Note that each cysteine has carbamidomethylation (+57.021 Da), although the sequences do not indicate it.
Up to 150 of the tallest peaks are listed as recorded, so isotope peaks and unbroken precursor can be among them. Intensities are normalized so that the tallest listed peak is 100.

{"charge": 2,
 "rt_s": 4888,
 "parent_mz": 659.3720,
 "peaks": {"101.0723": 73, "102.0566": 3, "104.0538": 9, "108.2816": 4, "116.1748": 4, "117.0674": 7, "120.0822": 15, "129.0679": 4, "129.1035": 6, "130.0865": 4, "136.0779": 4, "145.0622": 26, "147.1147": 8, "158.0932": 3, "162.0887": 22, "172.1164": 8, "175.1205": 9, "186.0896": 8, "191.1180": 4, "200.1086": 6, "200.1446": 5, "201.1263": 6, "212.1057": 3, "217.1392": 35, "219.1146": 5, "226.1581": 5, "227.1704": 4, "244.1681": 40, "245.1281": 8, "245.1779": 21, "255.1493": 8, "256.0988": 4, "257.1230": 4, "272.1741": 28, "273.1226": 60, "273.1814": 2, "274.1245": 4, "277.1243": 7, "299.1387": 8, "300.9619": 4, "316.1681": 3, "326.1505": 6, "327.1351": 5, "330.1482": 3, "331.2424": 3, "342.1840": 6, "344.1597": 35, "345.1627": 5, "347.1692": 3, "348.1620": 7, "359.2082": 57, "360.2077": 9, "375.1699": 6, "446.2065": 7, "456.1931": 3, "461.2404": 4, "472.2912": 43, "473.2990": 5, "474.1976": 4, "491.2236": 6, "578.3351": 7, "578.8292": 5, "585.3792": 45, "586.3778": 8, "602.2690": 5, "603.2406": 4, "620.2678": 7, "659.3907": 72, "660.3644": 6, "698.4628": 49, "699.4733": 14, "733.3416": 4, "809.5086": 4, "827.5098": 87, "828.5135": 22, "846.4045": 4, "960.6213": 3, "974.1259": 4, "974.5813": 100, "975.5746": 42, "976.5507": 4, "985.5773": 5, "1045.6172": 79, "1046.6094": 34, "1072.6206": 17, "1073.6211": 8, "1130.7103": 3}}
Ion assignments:
ion	m/z
imm(Q)	101.0723
imm(E)	102.0566
a2	117.0674
imm(F)	120.0822
b2	145.0622
y1-NH3	158.0932
y1	175.1205
internal GQ	186.0896
internal AF-CO	191.1180
internal LS	201.1263
internal AF	219.1146
a3	245.1281
y2-NH3	255.1493
b3-NH3	256.0988
y2	272.1741
b3	273.1226
b3 isotope	274.1245
b4-H2O	326.1505
b4-NH3	327.1351
y3-NH3	342.1840
b4	344.1597
b4 isotope	345.1627
y3	359.2082
y3 isotope	360.2077
internal AFEL	461.2404
y4	472.2912
y4 isotope	473.2990
b5-NH3	474.1976
b5	491.2236
y10-H2O++	578.3351
y10-NH3++	578.8292
y5	585.3792
y5 isotope	586.3778
b6-H2O	602.2690
b6-NH3	603.2406
b6	620.2678
y6	698.4628
y7-H2O	809.5086
y7	827.5098
y7 isotope	828.5135
y8	974.5813
y9	1045.6172
Peptide call: SGQAFELILSPR
Certainty: near certain
Other candidates: -
Modified residues: none
Formula: C59H96N16O18
Calculated mass: 1316.7089 Da
Precursor mass error: +15.6 ppm
Share of listed intensity explained: 65%
Bonds covered: 10 of 11
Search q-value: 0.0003
From protein: Stathmin (STMN1, P16949)

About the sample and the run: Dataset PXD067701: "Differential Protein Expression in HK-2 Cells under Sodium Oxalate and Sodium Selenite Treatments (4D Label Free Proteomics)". The sample is from Homo sapiens. Sample conditions: strain: HK-2; material: cells; treatment: sodium oxalate. Proteolytic enzyme: trypsin. Fragmentation by HCD; spectra measured on Q Exactive.